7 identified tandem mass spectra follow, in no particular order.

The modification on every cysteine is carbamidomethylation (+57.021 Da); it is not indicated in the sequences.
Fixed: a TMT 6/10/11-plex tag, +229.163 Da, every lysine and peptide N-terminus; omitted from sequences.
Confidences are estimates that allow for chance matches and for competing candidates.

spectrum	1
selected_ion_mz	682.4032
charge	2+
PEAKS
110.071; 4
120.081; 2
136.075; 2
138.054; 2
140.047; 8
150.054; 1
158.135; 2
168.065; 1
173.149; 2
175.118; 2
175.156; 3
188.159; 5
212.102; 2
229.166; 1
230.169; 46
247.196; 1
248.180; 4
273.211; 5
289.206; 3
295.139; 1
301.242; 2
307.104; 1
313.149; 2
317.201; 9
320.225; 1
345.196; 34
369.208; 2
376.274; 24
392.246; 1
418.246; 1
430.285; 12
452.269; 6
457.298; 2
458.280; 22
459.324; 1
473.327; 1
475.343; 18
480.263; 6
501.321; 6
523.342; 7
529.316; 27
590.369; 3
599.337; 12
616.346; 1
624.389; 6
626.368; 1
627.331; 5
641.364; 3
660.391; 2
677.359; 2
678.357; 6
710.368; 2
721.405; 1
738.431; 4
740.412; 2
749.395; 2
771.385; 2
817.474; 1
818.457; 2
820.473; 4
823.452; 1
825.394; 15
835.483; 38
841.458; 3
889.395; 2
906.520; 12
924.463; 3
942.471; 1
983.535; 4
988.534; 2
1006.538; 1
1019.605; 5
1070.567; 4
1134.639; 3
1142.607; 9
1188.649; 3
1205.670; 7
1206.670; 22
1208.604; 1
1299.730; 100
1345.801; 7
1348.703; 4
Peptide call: DIAPNTFK (0.99)
Formula: C57[13C]8H104N12[15N]2O17; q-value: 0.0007; From protein: Dystroglycan 1 (NEMVEDRAFT_v1g244701, A7SEJ5); Organism: Nematostella vectensis
Fragment annotation: y1 = 376.27; y2 = 523.34; y3 = 624.39; y4 = 738.43; y5 = 835.48; y5++ = 418.25; y6 = 906.52; y7 = 1019.61; b1 = 345.20; b2 = 458.28; b3 = 529.32; b4 = 626.37; b5 = 740.41; b6 = 841.46; b7 = 988.53; y4-NH3 = 721.41; y5-H2O = 817.47; y5-NH3 = 818.46; b6-H2O = 823.45; a1 = 317.20; a2 = 430.29; a3 = 501.32; int PNT-H2O = 295.14; int PNT = 313.15; imm. F = 120.08; tag ion = 230.17

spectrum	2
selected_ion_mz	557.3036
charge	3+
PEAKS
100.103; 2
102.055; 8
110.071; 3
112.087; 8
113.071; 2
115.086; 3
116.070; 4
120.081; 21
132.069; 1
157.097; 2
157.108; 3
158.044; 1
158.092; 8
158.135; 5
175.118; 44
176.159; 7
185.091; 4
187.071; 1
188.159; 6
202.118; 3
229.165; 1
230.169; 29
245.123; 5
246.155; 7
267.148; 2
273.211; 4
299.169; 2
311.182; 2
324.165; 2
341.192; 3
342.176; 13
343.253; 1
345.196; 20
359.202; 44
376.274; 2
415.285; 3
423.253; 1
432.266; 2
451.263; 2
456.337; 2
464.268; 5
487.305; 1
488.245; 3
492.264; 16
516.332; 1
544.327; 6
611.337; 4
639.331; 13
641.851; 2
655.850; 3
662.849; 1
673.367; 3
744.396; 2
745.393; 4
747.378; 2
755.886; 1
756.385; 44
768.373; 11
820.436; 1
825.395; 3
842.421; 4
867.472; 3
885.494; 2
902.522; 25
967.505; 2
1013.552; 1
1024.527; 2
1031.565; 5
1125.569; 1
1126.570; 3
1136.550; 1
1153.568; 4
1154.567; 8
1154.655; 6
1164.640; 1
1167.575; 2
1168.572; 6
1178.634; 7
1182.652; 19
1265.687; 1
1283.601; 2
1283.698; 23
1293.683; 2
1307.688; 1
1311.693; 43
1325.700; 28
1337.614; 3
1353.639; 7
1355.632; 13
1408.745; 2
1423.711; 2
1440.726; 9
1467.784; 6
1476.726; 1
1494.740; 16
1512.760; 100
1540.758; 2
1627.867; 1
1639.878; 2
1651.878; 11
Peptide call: DFFEGKEPSR (0.99)
Formula: C70[13C]8H118N16[15N]2O22; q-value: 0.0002; From protein: Endoplasmic reticulum chaperone BIP (NEMVEDRAFT_v1g216823, A7SSL5); Organism: Nematostella vectensis
Fragment annotation: y1 = 175.12; y3 = 359.20; y4 = 488.25; y5++ = 423.25; y6 = 902.52; y7 = 1031.57; y8 = 1178.63; y9 = 1325.70; b1 = 345.20; b2 = 492.26; b3 = 639.33; b4 = 768.37; b5 = 825.40; b6 = 1182.65; b7 = 1311.69; b8 = 1408.75; y1-H2O = 157.11; y1-NH3 = 158.09; y2-NH3 = 245.12; y3-H2O = 341.19; y3-NH3 = 342.18; y6-NH3 = 885.49; y7-H2O = 1013.55; y9-H2O = 1307.69; b6-H2O = 1164.64; b7-H2O = 1293.68; a2 = 464.27; a3 = 611.34; a6 = 1154.66; a7 = 1283.70; int PS-CO = 157.10; int PS = 185.09; int EG = 187.07; int GK = 415.29; int KE = 487.31; int EGK = 544.33; int EGKE = 673.37; imm. E = 102.06; imm. R-NH3 = 112.09; imm. F = 120.08; tag ion = 230.17

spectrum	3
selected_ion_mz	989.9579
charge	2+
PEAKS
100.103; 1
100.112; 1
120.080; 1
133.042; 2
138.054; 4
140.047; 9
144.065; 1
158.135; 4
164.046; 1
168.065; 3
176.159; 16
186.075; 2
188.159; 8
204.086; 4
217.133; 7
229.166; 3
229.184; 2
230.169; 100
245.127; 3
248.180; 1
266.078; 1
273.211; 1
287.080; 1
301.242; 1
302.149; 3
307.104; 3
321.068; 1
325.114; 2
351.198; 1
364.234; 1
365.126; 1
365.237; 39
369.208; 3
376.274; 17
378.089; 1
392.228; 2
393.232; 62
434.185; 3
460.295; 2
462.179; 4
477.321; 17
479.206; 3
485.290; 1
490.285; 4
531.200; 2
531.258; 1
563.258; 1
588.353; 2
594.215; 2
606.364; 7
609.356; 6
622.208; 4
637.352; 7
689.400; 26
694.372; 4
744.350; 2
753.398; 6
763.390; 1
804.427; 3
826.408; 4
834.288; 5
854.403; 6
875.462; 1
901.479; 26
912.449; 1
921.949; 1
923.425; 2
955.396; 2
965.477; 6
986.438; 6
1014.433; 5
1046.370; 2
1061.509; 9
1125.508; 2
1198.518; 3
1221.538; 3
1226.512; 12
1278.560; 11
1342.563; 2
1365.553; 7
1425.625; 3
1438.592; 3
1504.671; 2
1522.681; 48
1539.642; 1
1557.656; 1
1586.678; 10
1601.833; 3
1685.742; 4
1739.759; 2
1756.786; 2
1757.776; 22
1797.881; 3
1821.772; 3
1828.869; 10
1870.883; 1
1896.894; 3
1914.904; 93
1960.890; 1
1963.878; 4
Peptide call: YPFGCCPDM(ox)ETK (0.99)
Formula: C80[13C]8H133N17[15N]2O26S3; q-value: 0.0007; From protein: ShKT domain-containing protein (NEMVEDRAFT_v1g241766, A7RZH9); Organism: Nematostella vectensis
Fragment annotation: y1 = 376.27; y2 = 477.32; y3 = 606.36; y4 = 753.40; y6 = 965.48; y7 = 1125.51; y7++ = 563.26; y9 = 1342.56; y11 = 1586.68; b1 = 393.23; b2 = 490.29; b3 = 637.35; b4 = 694.37; b5 = 854.40; b6 = 1014.43; b8 = 1226.51; y2-NH3 = 460.30; y3-H2O = 588.35; y4-CH4SO = 689.40; y5-CH4SO = 804.43; y6-CH4SO = 901.48; y7-CH4SO = 1061.51; y7-CH4SO++ = 531.26; y8-CH4SO = 1221.54; y9-CH4SO = 1278.56; y10-CH4SO = 1425.63; y11-CH4SO = 1522.68; b10-CH4SO = 1438.59; b11-CH4SO = 1539.64; a1 = 365.24; a3 = 609.36; a5 = 826.41; a6 = 986.44; a8 = 1198.52; int PFG = 302.15; int FGC = 365.13; int GCC = 378.09; int PFGC = 462.18; int PFGCC = 622.21; imm. F = 120.08; imm. C(cam) = 133.04; tag ion = 230.17

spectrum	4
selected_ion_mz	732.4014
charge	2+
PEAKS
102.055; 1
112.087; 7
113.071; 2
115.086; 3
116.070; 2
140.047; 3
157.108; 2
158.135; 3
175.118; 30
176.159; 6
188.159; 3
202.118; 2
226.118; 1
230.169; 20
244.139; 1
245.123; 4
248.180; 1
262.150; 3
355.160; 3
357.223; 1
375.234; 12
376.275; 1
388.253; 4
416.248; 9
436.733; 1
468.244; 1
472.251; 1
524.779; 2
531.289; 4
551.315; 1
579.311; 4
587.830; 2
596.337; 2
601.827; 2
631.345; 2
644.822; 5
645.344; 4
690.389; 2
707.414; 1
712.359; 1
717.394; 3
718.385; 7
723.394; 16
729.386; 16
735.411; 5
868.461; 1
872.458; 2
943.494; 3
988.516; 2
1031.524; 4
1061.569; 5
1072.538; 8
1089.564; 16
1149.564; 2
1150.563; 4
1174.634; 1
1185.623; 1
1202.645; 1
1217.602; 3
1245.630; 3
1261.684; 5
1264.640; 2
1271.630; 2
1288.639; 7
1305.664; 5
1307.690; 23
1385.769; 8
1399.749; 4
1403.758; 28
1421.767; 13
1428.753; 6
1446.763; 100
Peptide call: WYRPGAEISR (0.99)
Formula: C64[13C]4H103N18[15N]O17; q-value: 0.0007; From protein: Uncharacterized protein (NEMVEDRAFT_v1g214960, A7SNH9); Organism: Nematostella vectensis
Fragment annotation: y1 = 175.12; y2 = 262.15; y3 = 375.23; y7 = 729.39; y9++ = 524.78; b1 = 416.25; b2 = 579.31; b3 = 735.41; b7 = 1089.56; b8 = 1202.65; b8++ = 601.83; b9++ = 645.34; y1-H2O = 157.11; y2-H2O = 244.14; y2-NH3 = 245.12; y3-H2O = 357.22; y7-NH3 = 712.36; y8-NH3 = 868.46; y9-NH3 = 1031.52; b3-H2O = 717.39; b3-NH3 = 718.39; b5-NH3 = 872.46; b5-NH3++ = 436.73; b6-NH3 = 943.49; b6-NH3++ = 472.25; b7-NH3 = 1072.54; b8-NH3 = 1185.62; a1 = 388.25; a2 = 551.32; a3 = 707.41; a7 = 1061.57; precursor-H2O++ = 723.39; int PGA = 226.12; int PGAE = 355.16; int PGAEI = 468.24; imm. E = 102.06; imm. R-NH3 = 112.09; tag ion = 230.17

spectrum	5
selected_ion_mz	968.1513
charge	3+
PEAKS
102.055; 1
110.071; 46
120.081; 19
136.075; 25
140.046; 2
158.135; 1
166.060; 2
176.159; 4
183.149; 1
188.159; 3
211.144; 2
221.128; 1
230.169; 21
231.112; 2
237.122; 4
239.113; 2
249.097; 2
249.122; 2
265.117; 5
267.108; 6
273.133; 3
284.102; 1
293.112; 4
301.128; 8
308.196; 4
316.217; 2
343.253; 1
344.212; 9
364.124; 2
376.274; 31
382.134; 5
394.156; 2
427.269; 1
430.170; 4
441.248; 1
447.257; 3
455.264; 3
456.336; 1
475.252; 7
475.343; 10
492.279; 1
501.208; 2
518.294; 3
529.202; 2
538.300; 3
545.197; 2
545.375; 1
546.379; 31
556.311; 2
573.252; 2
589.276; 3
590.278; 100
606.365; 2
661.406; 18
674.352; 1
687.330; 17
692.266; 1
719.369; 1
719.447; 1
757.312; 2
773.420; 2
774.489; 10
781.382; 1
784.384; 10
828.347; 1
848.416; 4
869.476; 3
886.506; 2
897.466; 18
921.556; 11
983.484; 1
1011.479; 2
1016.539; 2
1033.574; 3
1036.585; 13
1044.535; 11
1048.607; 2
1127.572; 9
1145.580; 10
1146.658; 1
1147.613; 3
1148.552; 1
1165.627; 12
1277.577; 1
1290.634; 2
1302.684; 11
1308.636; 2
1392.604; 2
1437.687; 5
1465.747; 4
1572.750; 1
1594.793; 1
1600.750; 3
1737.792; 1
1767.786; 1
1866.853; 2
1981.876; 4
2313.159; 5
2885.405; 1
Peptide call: NMDPPLFTYEYHEDFLDAVK (0.99)
Formula: C129[13C]8H198N26[15N]2O39S; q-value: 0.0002; From protein: Rho GTPase-activating protein 26 (NEMVEDRAFT_v1g201260, A7RS04); Organism: Nematostella vectensis
Fragment annotation: y1 = 376.27; y2 = 475.34; y3 = 546.38; y4 = 661.41; y5 = 774.49; y6 = 921.56; y7 = 1036.59; y8 = 1165.63; y9 = 1302.68; y10 = 1465.75; y11 = 1594.79; y17 = 2313.16; b1 = 344.21; b2 = 475.25; b3 = 590.28; b4 = 687.33; b5 = 784.38; b6 = 897.47; b7 = 1044.54; b8 = 1145.58; b9 = 1308.64; b10 = 1437.69; b11 = 1600.75; b13 = 1866.85; b14 = 1981.88; y8-H2O = 1147.61; b3-NH3 = 573.25; b8-H2O = 1127.57; b9-H2O = 1290.63; a1 = 316.22; a2 = 447.26; a6 = 869.48; a7 = 1016.54; a11 = 1572.75; int PL-CO = 183.15; int PL = 211.14; int FT-CO = 221.13; int FT-H2O = 231.11; int TY-CO = 237.12; int HE-CO = 239.11; int HE-H2O = 249.10; int FT = 249.12; int TY = 265.12; int HE = 267.11; int YH-CO = 273.13; int YE = 293.11; int YH = 301.13; int PPL = 308.20; int HED-H2O = 364.12; int HED = 382.13; int TYE = 394.16; int EYH = 430.17; int PPLF = 455.26; int HEDF = 529.20; int YHED = 545.20; int PPLFT = 556.31; int PPLFTY = 719.37; imm. E = 102.06; imm. H = 110.07; imm. F = 120.08; imm. Y = 136.08; tag ion = 230.17

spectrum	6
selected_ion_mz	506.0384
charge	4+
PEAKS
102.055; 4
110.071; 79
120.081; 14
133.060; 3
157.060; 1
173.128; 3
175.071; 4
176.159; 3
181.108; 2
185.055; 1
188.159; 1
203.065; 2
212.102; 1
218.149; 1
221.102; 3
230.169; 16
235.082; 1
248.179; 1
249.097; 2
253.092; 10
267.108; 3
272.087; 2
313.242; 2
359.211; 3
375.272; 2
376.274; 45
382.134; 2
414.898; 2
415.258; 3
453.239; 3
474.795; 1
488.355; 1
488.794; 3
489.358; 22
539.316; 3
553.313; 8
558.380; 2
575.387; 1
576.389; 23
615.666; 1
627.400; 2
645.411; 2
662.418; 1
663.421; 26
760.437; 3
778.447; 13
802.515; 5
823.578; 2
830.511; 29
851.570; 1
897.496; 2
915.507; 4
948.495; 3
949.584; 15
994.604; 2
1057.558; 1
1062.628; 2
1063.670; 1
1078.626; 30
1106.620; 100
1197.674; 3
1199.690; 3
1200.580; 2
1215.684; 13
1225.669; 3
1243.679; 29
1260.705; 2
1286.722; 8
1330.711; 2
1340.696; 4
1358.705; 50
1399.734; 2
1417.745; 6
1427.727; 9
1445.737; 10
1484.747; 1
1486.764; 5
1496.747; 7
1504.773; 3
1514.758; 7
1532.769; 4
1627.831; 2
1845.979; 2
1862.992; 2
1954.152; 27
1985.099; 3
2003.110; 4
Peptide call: ENKFEHDSSLK (0.99)
Formula: C81[13C]12H148N19[15N]3O27; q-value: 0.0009; From protein: SCP domain-containing protein (NEMVEDRAFT_v1g79411, A7RF72); Organism: Nematostella vectensis
Fragment annotation: y1 = 376.27; y2 = 489.36; y3 = 576.39; y4 = 663.42; y5 = 778.45; y6 = 915.51; b1 = 359.21; b3 = 830.51; b5 = 1106.62; b6 = 1243.68; b7 = 1358.71; b8 = 1445.74; b9 = 1532.77; y3-H2O = 558.38; y4-H2O = 645.41; y5-H2O = 760.44; y6-H2O = 897.50; b6-H2O = 1225.67; b7-H2O = 1340.70; b8-H2O = 1427.73; b9-H2O = 1514.76; b10-H2O = 1627.83; a3 = 802.52; a5 = 1078.63; a6 = 1215.68; a7 = 1330.71; a8 = 1417.75; a9 = 1504.77; int SS-H2O = 157.06; int SS = 175.07; int DS-H2O = 185.06; int DS = 203.07; int EH-H2O = 249.10; int HD = 253.09; int EH = 267.11; int EHD = 382.13; imm. E = 102.06; imm. H = 110.07; imm. F = 120.08; tag ion = 230.17

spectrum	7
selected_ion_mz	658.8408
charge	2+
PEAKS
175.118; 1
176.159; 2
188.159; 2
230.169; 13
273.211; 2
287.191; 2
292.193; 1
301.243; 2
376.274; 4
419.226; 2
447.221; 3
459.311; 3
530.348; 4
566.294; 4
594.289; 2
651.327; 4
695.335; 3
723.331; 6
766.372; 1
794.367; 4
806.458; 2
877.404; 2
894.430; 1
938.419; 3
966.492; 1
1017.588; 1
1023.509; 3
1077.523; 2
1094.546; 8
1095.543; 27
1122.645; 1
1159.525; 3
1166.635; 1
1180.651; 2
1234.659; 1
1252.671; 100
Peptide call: GCFEAM(ox)K (0.90)
Formula: C51[13C]8H95N11[15N]2O16S2; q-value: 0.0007
Fragment annotation: y1 = 376.27; b1 = 287.19; b2 = 447.22; b3 = 594.29; b4 = 723.33; b5 = 794.37; y2-CH4SO = 459.31; y3-CH4SO = 530.35; y5-CH4SO = 806.46; y6-CH4SO = 966.49; b6-CH4SO = 877.40; a2 = 419.23; a3 = 566.29; a4 = 695.34; a5 = 766.37; tag ion = 230.17

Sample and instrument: Organism of origin: Nematostella vectensis. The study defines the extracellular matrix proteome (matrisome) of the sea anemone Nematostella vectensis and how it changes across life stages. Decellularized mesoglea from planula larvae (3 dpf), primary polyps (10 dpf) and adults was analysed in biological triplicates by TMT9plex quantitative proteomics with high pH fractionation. Protein digestion was performed with trypsin. The mass spectrometer used for acquisition was Q Exactive.